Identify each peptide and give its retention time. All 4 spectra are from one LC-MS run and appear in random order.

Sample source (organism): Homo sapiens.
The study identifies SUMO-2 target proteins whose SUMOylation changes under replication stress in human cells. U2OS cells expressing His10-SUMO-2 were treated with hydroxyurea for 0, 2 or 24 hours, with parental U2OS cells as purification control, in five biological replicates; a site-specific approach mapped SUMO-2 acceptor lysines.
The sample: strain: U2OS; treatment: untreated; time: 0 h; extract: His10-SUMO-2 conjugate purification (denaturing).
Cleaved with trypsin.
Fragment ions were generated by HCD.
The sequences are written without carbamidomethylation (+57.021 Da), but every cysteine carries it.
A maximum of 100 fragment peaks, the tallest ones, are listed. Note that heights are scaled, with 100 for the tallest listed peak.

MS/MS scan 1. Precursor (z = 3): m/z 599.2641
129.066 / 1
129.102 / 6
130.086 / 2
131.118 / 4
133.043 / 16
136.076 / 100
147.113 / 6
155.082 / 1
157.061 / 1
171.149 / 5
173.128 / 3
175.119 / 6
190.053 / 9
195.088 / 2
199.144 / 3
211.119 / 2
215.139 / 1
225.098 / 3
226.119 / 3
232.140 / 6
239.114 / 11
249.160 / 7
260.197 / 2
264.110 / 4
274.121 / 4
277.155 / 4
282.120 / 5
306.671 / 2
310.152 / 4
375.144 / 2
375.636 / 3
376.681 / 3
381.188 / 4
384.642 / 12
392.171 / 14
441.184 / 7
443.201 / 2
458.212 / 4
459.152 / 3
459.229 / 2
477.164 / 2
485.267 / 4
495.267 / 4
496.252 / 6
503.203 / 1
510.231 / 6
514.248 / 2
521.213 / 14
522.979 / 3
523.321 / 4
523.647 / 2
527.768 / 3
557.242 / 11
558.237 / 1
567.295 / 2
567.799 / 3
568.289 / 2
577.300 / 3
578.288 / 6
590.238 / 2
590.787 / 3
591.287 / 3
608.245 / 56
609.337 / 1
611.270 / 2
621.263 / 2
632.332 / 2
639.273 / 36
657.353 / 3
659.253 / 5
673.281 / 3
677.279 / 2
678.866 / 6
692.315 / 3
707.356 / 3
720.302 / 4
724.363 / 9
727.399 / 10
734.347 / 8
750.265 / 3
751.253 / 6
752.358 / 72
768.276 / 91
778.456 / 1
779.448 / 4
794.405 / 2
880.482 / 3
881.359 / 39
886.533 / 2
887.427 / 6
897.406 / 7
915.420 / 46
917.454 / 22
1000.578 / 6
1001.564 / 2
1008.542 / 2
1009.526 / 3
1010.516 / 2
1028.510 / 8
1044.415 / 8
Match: THAAEELYLCSECGR (very strong, 99%)
Assignments: 175.119 (y1), 232.140 (y2), 392.171 (y3), 521.213 (y4), 608.245 (y5), 768.276 (y6), 384.642 (y6++), 881.359 (y7), 441.184 (y7++), 1044.415 (y8), 239.114 (b2), 310.152 (b3), 381.188 (b4), 510.231 (b5), 639.273 (b6), 752.358 (b7), 376.681 (b7++), 915.420 (b8), 458.212 (b8++), 1028.510 (b9), 375.144 (y3-NH3), 503.203 (y4-H2O), 590.238 (y5-H2O), 750.265 (y6-H2O), 751.253 (y6-NH3), 375.636 (y6-H2O++), 621.263 (b6-H2O), 734.347 (b7-H2O), 897.406 (b8-H2O), 211.119 (a2), 724.363 (a7), 887.427 (a8), 249.160 (int LY-CO), 274.121 (int LC), 277.155 (int LY), 133.043 (imm C(cam)), 136.076 (imm Y)
RT: 44.5 min

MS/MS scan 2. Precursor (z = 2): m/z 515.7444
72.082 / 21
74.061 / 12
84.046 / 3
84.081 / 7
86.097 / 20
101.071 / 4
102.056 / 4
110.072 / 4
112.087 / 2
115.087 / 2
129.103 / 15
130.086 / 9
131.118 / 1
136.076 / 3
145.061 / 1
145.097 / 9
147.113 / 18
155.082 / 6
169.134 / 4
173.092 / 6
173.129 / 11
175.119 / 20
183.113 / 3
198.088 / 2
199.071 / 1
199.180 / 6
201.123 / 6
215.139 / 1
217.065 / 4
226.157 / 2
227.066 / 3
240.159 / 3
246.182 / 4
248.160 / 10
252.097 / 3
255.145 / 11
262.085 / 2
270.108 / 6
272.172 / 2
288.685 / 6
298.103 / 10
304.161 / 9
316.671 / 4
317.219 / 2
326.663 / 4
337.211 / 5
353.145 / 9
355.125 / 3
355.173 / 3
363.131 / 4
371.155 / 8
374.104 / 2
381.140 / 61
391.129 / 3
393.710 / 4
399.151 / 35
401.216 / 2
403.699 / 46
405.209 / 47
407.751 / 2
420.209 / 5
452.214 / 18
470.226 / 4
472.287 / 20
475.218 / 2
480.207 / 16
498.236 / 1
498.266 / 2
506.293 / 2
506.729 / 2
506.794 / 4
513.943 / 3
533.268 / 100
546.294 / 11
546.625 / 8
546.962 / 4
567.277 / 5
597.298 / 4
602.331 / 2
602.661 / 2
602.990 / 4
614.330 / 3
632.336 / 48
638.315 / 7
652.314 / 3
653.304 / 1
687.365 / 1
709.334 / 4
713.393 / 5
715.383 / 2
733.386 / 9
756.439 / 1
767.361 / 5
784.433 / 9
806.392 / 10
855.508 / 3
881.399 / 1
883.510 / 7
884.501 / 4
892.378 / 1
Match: [Gln->pyro-Glu]-QDATVQTER (very strong, 99%)
Assignments: 175.119 (y1), 304.161 (y2), 405.209 (y3), 533.268 (y4), 632.336 (y5), 316.671 (y5++), 733.386 (y6), 227.066 (b2), 298.103 (b3), 399.151 (b4), 614.330 (y5-H2O), 393.710 (y7-H2O++), 381.140 (b4-H2O), 480.207 (b5-H2O), 84.046 (a1), 199.071 (a2), 270.108 (a3), 371.155 (a4), 145.097 (int AT-CO), 155.082 (int AT-H2O), 173.092 (int AT), 173.129 (int TV-CO), 183.113 (int TV-H2O), 201.123 (int TV), 72.082 (imm V), 74.061 (imm T), 101.071 (imm Q), 102.056 (imm E), 112.087 (imm R-NH3)
RT: 18.8 min

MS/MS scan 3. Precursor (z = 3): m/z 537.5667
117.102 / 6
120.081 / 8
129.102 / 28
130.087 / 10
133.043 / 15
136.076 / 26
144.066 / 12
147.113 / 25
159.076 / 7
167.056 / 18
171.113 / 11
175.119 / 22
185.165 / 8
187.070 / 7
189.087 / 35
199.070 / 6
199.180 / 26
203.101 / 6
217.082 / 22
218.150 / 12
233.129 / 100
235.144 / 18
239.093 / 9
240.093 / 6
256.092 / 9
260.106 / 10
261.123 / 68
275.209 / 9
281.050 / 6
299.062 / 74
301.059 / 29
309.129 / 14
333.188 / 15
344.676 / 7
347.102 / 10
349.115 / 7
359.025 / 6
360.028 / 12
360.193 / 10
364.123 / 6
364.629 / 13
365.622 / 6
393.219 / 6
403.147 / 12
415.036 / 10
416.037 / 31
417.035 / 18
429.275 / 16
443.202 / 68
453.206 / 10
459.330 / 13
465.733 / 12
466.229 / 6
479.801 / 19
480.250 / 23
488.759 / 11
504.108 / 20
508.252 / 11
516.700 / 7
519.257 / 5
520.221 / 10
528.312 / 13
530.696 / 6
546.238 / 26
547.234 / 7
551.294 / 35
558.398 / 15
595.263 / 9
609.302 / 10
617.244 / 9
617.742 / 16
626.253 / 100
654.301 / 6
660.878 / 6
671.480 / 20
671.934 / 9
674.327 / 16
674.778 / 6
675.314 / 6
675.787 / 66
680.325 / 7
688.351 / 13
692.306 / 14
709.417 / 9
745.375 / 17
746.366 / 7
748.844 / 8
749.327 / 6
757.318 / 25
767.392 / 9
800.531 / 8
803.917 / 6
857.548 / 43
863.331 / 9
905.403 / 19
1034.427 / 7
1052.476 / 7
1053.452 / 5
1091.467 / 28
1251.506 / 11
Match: PYVCGECGHAFSAR (very strong, 99%)
Assignments: 175.119 (y1), 333.188 (y3), 551.294 (y5), 688.351 (y6), 344.676 (y6++), 745.375 (y7), 905.403 (y8), 453.206 (y8++), 1091.467 (y10), 546.238 (y10++), 1251.506 (y11), 626.253 (y11++), 675.787 (y12++), 757.318 (y13++), 261.123 (b2), 360.193 (b3), 520.221 (b4), 530.696 (b9++), 617.244 (y11-H2O++), 617.742 (y11-NH3++), 233.129 (a2), 347.102 (int CGE), 443.202 (int HAFS), 120.081 (imm F), 133.043 (imm C(cam)), 136.076 (imm Y)
RT: 34.2 min

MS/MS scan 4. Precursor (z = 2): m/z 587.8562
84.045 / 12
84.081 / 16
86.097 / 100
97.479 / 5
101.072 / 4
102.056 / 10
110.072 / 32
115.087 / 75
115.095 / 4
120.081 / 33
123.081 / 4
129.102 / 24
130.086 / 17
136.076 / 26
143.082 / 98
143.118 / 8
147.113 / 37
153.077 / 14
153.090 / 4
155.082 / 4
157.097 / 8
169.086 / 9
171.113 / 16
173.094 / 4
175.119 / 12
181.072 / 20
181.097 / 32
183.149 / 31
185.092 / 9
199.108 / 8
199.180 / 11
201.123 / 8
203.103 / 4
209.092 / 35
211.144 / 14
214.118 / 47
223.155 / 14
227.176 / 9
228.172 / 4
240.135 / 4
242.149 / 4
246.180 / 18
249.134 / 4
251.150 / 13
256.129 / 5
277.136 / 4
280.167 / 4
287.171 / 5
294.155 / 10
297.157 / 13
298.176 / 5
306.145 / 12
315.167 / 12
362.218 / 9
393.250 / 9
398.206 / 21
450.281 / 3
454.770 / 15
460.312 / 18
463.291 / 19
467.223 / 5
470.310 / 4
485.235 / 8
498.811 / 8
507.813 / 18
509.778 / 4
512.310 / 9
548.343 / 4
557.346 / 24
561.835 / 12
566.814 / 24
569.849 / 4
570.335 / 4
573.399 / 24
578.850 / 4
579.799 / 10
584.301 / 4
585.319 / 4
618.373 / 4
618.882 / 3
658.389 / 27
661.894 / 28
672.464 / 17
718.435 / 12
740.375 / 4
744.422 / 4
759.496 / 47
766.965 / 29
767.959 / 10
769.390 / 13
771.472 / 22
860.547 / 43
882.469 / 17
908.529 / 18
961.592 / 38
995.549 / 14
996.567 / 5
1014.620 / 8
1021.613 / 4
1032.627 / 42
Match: [Carbamyl]-VATTSVITIVK (very strong, 99%)
Assignments: 147.113 (y1), 246.180 (y2), 460.312 (y4), 573.399 (y5), 672.464 (y6), 759.496 (y7), 860.547 (y8), 961.592 (y9), 1032.627 (y10), 143.082 (b1), 214.118 (b2), 315.167 (b3), 129.102 (y1-H2O), 130.086 (y1-NH3), 228.172 (y2-H2O), 1014.620 (y10-H2O), 507.813 (y10-H2O++), 297.157 (b3-H2O), 398.206 (b4-H2O), 485.235 (b5-H2O), 584.301 (b6-H2O), 115.087 (a1), 287.171 (a3), 578.850 (precursor-H2O++), 155.082 (int AT-H2O), 173.094 (int AT), 185.092 (int TT-H2O), 203.103 (int TT), 84.081 (imm K-NH3), 86.097 (imm L/I)
RT: 88.1 min